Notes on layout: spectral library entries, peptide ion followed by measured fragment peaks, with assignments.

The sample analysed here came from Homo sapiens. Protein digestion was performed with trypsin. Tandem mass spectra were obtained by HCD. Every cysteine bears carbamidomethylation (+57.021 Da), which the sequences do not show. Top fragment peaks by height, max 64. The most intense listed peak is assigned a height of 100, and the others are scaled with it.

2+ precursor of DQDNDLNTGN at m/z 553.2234
127.049	13	?
129.065	9	?
129.101	34	?
133.060	100	y1
145.060	10	?
147.112	25	?
159.076	26	?
173.055	43	y2-NH3
175.091	12	?
175.118	45	?
178.193	82	?
184.071	9	?
188.102	11	?
190.083	13	y2
198.086	20	?
201.123	11	?
203.085	11	?
204.133	34	?
215.138	24	?
216.097	41	a2
226.082	23	b2-H2O
227.065	28	b2-NH3
239.095	10	?
244.092	64	b2
256.092	16	?
274.102	54	y3-NH3
274.187	31	?
291.128	19	y3
319.161	18	?
321.156	24	?
338.182	37	?
345.105	36	int DND
355.067	13	?
359.120	13	b3
370.134	28	?
371.119	22	?
387.161	14	y4-H2O
388.147	15	y4-NH3
441.168	13	?
456.135	16	b4-NH3
458.187	13	int DNDL
484.213	9	?
534.765	39	?
535.301	12	?
536.247	24	?
570.175	13	b5-H2O
571.167	26	b5-NH3
588.190	40	b5
656.264	11	?
667.227	13	?
673.278	12	a6
684.245	16	b6-NH3
695.295	10	?
701.268	17	b6
708.249	10	?
773.286	14	?
776.380	23	?
791.364	10	?
792.345	11	?
815.307	14	b7
862.354	10	y8
897.317	23	?
905.422	21	?
976.456	19	?
Posterior probability: 99%

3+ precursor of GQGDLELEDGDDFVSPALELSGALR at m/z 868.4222
110.071	48	?
120.081	79	imm(F)
129.103	16	?
131.118	11	?
136.076	23	?
141.102	10	int PA-CO
147.114	10	?
150.964	6	?
159.092	8	?
159.732	7	?
169.097	23	int PA
171.114	7	?
175.120	19	y1
185.093	7	int SP
186.088	7	b2
199.181	16	?
202.084	11	?
215.139	8	int LE-CO
226.081	8	b3-NH3
226.125	35	?
227.116	8	?
227.175	9	?
243.135	8	int LE
244.167	8	?
256.131	18	int SPA
265.126	7	?
274.123	14	?
282.182	14	int PAL
315.166	13	?
333.075	7	?
337.583	6	?
411.225	12	int PALE
416.259	15	y4
498.255	7	?
503.291	38	y5
513.802	22	y10^2+
616.382	45	y6
662.329	11	?
687.358	14	?
726.380	9	?
737.372	12	?
745.426	43	y7
786.410	8	y15-H2O^2+
786.925	13	?
808.409	19	?
809.429	11	?
843.463	8	?
858.505	52	y8
877.462	9	?
879.450	9	?
929.549	24	y9
948.504	19	?
980.504	14	?
1026.599	100	y10
1062.567	16	?
1113.631	62	y11
1212.683	11	y12
1213.704	8	?
1244.490	22	b12
1391.558	17	b13
1475.760	8	?
Posterior probability: 99%

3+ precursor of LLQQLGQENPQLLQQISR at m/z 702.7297
110.071	19	?
115.087	6	?
120.081	37	?
129.102	47	?
129.114	4	imm(R)
130.087	10	?
136.076	6	?
147.113	15	?
159.092	4	?
165.016	15	?
175.120	4	y1
185.166	12	?
199.181	6	a2
205.047	6	?
213.160	4	?
226.117	4	?
227.176	6	b2
242.187	7	?
244.167	4	?
257.129	4	?
262.148	4	y2
275.208	11	?
283.141	4	?
347.083	4	?
369.262	6	?
370.209	4	?
388.292	4	?
405.232	12	?
483.292	6	b4
503.296	6	y4
535.363	5	?
541.823	7	y9^2+
595.355	17	?
596.373	9	b5
597.305	10	?
630.815	9	?
631.354	14	y5
658.320	4	?
662.334	5	?
696.367	6	?
704.352	6	?
722.331	5	?
726.345	3	?
744.440	19	y6
765.449	6	?
790.397	7	?
809.453	100	?
835.418	3	?
857.523	15	y7
886.393	22	?
908.521	38	?
924.440	4	?
937.549	4	?
952.427	8	?
985.596	4	y8
1008.525	6	?
1011.563	5	?
1024.550	6	b9
1039.557	13	?
1082.645	13	y9
1123.561	9	?
1260.624	11	?
1384.515	3	?
1497.569	4	?
Posterior probability: 99%

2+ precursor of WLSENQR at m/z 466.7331
120.081	2	?
129.102	6	?
130.065	9	?
130.086	3	?
132.080	7	?
136.076	4	?
144.080	2	?
147.113	5	?
159.092	33	imm(W)
170.060	23	?
175.119	8	y1
178.188	4	?
183.113	2	int LS-H2O
187.087	7	?
187.108	44	?
200.143	11	?
201.123	7	int LS
211.180	4	?
215.103	17	?
226.119	2	?
227.103	8	?
227.154	6	?
235.108	5	?
251.103	9	?
255.149	32	?
261.156	8	?
272.176	38	a2
283.144	5	?
286.150	3	y2-NH3
293.664	5	?
300.171	4	b2
303.178	3	y2
324.172	3	?
326.171	5	?
352.165	3	?
358.143	4	?
360.224	6	?
400.194	4	y3-NH3
417.221	12	y3
434.261	3	?
440.213	3	?
442.265	5	?
444.221	2	?
449.215	4	?
458.221	3	precursor-NH3^2+
489.266	3	?
528.254	3	y4-H2O
545.304	3	?
546.264	12	y4
586.320	26	?
588.334	3	?
615.286	3	y5-H2O
616.274	3	y5-NH3
633.295	100	y5
635.312	5	?
696.360	3	?
701.372	2	?
703.363	3	?
717.362	13	?
719.356	3	?
728.370	3	y6-H2O
729.364	3	?
746.379	42	y6
801.382	4	?
Posterior probability: 99%

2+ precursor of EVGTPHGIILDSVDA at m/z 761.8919
120.080	25	?
129.102	16	?
130.086	7	?
131.081	17	?
136.075	100	?
147.112	18	?
159.076	22	?
159.112	9	?
178.187	27	?
178.207	10	?
183.112	10	?
187.071	12	y2-H2O
187.107	10	?
201.123	36	a2
203.065	9	?
205.081	32	y2
211.107	7	b2-H2O
215.102	12	?
228.134	8	?
229.118	15	b2
235.110	9	?
260.195	9	?
265.118	22	?
277.117	8	?
284.124	11	int DSV-H2O
293.113	32	?
298.139	12	?
299.061	9	?
302.134	10	int DSV
322.140	17	?
343.233	12	?
356.193	7	?
391.238	8	?
414.271	11	?
478.269	16	?
484.716	10	?
503.258	8	?
518.309	7	int PHGII
660.314	8	b7-H2O
678.324	7	b7
708.357	15	b14-H2O^2+
745.397	7	?
746.414	14	?
773.395	27	b8-H2O
791.403	21	b8
837.401	7	?
886.481	33	b9-H2O
904.487	31	b9
924.434	40	?
973.512	8	?
991.538	7	?
999.565	8	b10-H2O
1017.575	11	b10
1055.587	9	?
1071.502	40	?
1096.551	7	?
1114.581	10	b11-H2O
1132.594	14	b11
1133.611	7	?
1182.533	7	?
1183.595	19	?
1200.545	22	?
1201.601	38	?
1219.631	21	b12
Posterior probability: 99%